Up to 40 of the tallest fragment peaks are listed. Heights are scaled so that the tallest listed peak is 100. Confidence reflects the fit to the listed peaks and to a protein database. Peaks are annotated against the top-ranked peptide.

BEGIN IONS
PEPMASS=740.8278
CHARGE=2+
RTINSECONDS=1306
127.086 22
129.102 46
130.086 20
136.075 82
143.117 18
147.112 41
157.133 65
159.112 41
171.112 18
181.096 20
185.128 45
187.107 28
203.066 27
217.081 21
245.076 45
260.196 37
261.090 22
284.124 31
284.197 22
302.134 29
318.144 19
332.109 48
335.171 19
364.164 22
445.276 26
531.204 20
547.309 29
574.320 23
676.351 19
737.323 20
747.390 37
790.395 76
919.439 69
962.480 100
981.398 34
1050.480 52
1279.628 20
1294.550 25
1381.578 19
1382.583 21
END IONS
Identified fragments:
- y1 +K, 147.112
- y2 +I, 260.196
- y4 +NA, 445.276
- y5 +E, 574.320
- y7 +SE, 790.395
- y8 +E, 919.439
- y9 +M, 1050.480
- y11 +DE, 1294.550
- y12 +S, 1381.578
- b2 +VS, 187.107
- b3 +D, 302.134
- y1-H2O, 129.102
- y1-NH3, 130.086
- b3-H2O, 284.124
- a2, 159.112
- int SDE, 332.109
- y12 M+1, 1382.583
Sequence: VSDEMESEENAIK
Conf.: 99%
Other contenders: -
Mods: none
Elemental formula: C59H97N15O27S
Calculated monoisotopic mass: 1479.6399 Da
Mass error: +0.8 ppm
Explained intensity: 46%
Observed mass: 1479.641 Da
Stretches of unproven order: S7-E8, N10-A11

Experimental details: Species of origin: Arabidopsis thaliana. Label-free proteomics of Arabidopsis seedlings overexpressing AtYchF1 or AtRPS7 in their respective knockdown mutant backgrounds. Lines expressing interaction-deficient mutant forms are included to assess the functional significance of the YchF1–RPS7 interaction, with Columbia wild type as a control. Experimental condition: material: whole seedlings; time: 11 days old. The protease here was trypsin. Spectra from Orbitrap Fusion Lumos, fragmentation method HCD.